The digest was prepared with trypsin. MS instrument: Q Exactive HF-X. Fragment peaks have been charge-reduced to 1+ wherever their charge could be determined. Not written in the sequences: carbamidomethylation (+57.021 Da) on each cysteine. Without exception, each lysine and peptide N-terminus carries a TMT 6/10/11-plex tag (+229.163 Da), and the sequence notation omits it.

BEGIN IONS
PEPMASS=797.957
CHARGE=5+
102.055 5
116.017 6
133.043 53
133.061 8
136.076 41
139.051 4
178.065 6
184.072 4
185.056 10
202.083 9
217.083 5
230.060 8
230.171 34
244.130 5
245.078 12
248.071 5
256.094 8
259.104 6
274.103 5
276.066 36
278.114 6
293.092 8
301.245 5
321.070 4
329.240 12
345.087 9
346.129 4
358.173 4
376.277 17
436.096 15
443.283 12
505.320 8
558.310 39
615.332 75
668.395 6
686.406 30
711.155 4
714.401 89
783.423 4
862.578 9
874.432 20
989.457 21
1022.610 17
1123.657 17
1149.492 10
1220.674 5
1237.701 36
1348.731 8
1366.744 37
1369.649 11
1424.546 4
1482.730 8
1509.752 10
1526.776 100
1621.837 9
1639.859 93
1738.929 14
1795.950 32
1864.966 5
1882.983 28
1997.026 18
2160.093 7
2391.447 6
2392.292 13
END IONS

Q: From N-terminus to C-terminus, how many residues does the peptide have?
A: 28 residues.

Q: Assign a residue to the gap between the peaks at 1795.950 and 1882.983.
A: The gap is 87.033, which matches serine (S), residue mass 87.032.

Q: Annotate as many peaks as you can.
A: y1 +K at 376.277, y2 +E at 505.320, y3 +K at 862.578, y4 +C at 1022.610, y5 +T at 1123.657, y6 +N at 1237.701, y7 +E at 1366.744, y8 +C at 1526.776, y9 +I at 1639.859, y10 +V at 1738.929, y11 +G at 1795.950, y12 +S at 1882.983, y13 +N at 1997.026, y14 +Y at 2160.093, b1 +V at 329.240, b2 +N at 443.283, b3 +D at 558.310, b4 +G at 615.332, b5 +V at 714.401, b6 +C at 874.432, b7 +D at 989.457, b8 +C at 1149.492, b10 +CD at 1424.546, y6-NH3 at 1220.674, y7-H2O at 1348.731, y8-NH3 at 1509.752, y9-H2O at 1621.837, y12-H2O at 1864.966, a1 at 301.245, a5 at 686.406, int. NS-H2O at 184.072, int. NS at 202.083, int. TD at 217.083, int. SGV at 244.130, int. DE at 245.078, int. CD-CO at 248.071, int. DGT-H2O at 256.094, int. NSG at 259.104, int. DGT at 274.103, int. CD at 276.066, int. YN at 278.114, int. CC at 321.070, int. NSGV at 358.173, int. CDC at 436.096, immonium E at 102.055, immonium C(cam) at 133.043, immonium Y at 136.076, whole tag at 230.171

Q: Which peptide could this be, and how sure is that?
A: VNDGVCDCCDGTDEYNSGVICENTCKEK, probability 99%

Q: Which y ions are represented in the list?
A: y1, y2, y3, y4, y5, y6, y7, y8, y9, y10, y11, y12, y13 and y14.

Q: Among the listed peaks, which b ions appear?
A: b1, b2, b3, b4, b5, b6, b7, b8 and b10.

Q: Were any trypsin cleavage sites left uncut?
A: 1; cleavage was missed after K26.